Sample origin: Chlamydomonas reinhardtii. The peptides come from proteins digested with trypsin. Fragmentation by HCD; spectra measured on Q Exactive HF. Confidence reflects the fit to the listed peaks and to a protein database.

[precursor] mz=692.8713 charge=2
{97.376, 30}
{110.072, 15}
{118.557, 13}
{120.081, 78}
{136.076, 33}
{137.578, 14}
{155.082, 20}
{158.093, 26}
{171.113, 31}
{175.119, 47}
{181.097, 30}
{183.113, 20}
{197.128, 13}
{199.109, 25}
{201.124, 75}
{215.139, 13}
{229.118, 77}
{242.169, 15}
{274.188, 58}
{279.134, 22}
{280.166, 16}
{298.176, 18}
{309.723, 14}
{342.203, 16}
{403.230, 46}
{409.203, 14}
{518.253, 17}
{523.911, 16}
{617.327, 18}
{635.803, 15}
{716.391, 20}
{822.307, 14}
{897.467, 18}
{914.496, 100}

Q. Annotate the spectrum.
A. 158.093 is y1-NH3, 171.113 is PT-CO internal, 175.119 is y1, 181.097 is PT-H2O internal, 199.109 is PT internal, 201.124 is a2, 229.118 is b2, 274.188 is y2, 280.166 is PTV-H2O internal, 298.176 is PTV internal, 342.203 is b3, 403.230 is y3, 518.253 is y4, 617.327 is y5, 716.391 is y6, 897.467 is y8-NH3, 914.496 is y8

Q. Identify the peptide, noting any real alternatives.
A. LDLEPTVVDEVR, firm